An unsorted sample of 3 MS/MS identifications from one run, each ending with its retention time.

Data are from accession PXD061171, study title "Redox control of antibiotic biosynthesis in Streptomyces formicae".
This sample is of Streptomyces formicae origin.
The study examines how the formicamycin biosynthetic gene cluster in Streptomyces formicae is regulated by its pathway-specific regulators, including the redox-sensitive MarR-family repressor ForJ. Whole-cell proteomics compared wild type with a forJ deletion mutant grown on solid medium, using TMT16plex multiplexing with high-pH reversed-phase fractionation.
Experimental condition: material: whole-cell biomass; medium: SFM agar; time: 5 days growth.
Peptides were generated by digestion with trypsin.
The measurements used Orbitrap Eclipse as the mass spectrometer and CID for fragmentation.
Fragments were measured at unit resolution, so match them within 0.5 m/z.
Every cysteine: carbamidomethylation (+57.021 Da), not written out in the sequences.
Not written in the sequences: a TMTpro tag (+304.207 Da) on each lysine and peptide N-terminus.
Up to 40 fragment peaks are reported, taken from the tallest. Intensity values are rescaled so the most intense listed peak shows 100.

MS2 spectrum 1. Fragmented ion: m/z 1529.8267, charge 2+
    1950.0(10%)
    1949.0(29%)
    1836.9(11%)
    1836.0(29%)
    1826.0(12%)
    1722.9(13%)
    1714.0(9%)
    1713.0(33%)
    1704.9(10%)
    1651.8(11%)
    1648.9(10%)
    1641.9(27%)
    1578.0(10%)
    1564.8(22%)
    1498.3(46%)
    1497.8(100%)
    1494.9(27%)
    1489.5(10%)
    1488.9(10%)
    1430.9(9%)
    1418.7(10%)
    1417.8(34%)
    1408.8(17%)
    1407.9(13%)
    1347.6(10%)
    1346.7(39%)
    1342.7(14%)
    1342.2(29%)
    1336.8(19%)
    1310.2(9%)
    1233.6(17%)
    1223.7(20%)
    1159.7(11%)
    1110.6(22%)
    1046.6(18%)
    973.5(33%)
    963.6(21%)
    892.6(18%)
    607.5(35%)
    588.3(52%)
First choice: APDPSSNPYLAFSALLM(ox)AGLDGVK (confidence 99%)
Annotation:
    1950.0(10%) = b16+ iso1
    1949.0(29%) = b16+
    1836.9(11%) = b15+ iso1
    1836.0(29%) = b15+
    1826.0(12%) = y15+
    1722.9(13%) = b14+
    1714.0(9%) = y14+ iso1
    1713.0(33%) = y14+
    1704.9(10%) = b14-H2O+
    1651.8(11%) = b13+
    1648.9(10%) = unassigned
    1641.9(27%) = y13+
    1578.0(10%) = unassigned
    1564.8(22%) = b12+
    1498.3(46%) = unassigned
    1497.8(100%) = unassigned
    1494.9(27%) = y12+
    1489.5(10%) = unassigned
    1488.9(10%) = unassigned
    1430.9(9%) = unassigned
    1418.7(10%) = b11+ iso1
    1417.8(34%) = b11+
    1408.8(17%) = unassigned
    1407.9(13%) = y11+
    1347.6(10%) = b10+ iso1
    1346.7(39%) = b10+
    1342.7(14%) = unassigned
    1342.2(29%) = y23++
    1336.8(19%) = y10+
    1310.2(9%) = unassigned
    1233.6(17%) = b9+
    1223.7(20%) = y9+
    1159.7(11%) = unassigned
    1110.6(22%) = y8+
    1046.6(18%) = unassigned
    973.5(33%) = b7+
    963.6(21%) = y7+
    892.6(18%) = y6+
    607.5(35%) = y3+
    588.3(52%) = b3+
Elution time: 112.6 minutes

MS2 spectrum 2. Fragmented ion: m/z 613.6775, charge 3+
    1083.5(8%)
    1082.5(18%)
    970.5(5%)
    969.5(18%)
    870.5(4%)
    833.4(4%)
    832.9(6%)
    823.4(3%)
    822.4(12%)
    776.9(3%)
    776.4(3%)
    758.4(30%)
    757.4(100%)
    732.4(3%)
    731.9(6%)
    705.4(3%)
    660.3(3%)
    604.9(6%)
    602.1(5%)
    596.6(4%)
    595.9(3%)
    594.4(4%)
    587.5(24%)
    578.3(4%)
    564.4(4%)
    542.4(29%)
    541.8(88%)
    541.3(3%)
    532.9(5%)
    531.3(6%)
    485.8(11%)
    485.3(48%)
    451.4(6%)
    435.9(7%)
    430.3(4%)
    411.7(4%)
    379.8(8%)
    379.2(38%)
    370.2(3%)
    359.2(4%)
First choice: TSTLDFLPETAAIR (confidence 99%)
Annotation:
    1083.5(8%) = b7+ iso1
    1082.5(18%) = b7+
    970.5(5%) = b6+ iso1
    969.5(18%) = b6+
    870.5(4%) = y8+
    833.4(4%) = unassigned
    832.9(6%) = b13++
    823.4(3%) = b5+ iso1
    822.4(12%) = b5+
    776.9(3%) = unassigned
    776.4(3%) = b12++
    758.4(30%) = y7+ iso1
    757.4(100%) = y7+
    732.4(3%) = unassigned
    731.9(6%) = b11-H2O++
    705.4(3%) = b10++
    660.3(3%) = y6+
    604.9(6%) = unassigned
    602.1(5%) = unassigned
    596.6(4%) = unassigned
    595.9(3%) = unassigned
    594.4(4%) = b3+
    587.5(24%) = unassigned
    578.3(4%) = unassigned
    564.4(4%) = unassigned
    542.4(29%) = unassigned
    541.8(88%) = b7++
    541.3(3%) = unassigned
    532.9(5%) = b7-H2O++
    531.3(6%) = y5+
    485.8(11%) = unassigned
    485.3(48%) = b6++
    451.4(6%) = unassigned
    435.9(7%) = y8++
    430.3(4%) = y4+
    411.7(4%) = unassigned
    379.8(8%) = unassigned
    379.2(38%) = y7++
    370.2(3%) = y7-H2O++
    359.2(4%) = y3+
Elution time: 85.5 minutes

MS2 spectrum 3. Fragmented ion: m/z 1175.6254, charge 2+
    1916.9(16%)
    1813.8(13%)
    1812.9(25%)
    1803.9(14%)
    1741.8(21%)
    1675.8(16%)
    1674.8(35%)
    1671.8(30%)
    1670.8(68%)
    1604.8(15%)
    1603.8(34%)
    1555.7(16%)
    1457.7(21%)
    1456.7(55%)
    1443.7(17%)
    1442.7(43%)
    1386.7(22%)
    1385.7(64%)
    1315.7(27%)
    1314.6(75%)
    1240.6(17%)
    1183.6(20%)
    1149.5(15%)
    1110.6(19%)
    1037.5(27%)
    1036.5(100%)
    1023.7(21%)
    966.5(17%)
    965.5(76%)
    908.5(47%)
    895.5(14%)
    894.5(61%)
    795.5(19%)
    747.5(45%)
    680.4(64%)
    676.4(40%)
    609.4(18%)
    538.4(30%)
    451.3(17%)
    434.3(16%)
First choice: ELEAFAAFGSDLDAASK (confidence 99%)
Annotation:
    1916.9(16%) = y16+
    1813.8(13%) = b15+ iso1
    1812.9(25%) = b15+
    1803.9(14%) = y15+
    1741.8(21%) = b14+
    1675.8(16%) = y14+ iso1
    1674.8(35%) = y14+
    1671.8(30%) = b13+ iso1
    1670.8(68%) = b13+
    1604.8(15%) = y13+ iso1
    1603.8(34%) = y13+
    1555.7(16%) = b12+
    1457.7(21%) = y12+ iso1
    1456.7(55%) = y12+
    1443.7(17%) = b11+ iso1
    1442.7(43%) = b11+
    1386.7(22%) = y11+ iso1
    1385.7(64%) = y11+
    1315.7(27%) = y10+ iso1
    1314.6(75%) = y10+
    1240.6(17%) = b9+
    1183.6(20%) = b8+
    1149.5(15%) = y9-H2O+
    1110.6(19%) = y8+
    1037.5(27%) = b7+ iso1
    1036.5(100%) = b7+
    1023.7(21%) = y7+
    966.5(17%) = b6+ iso1
    965.5(76%) = b6+
    908.5(47%) = y6+
    895.5(14%) = b5+ iso1
    894.5(61%) = b5+
    795.5(19%) = y5+
    747.5(45%) = b4+
    680.4(64%) = y4+
    676.4(40%) = b3+
    609.4(18%) = y3+
    538.4(30%) = y2+
    451.3(17%) = y1+
    434.3(16%) = b1+ or y1-NH3+
Elution time: 96.4 minutes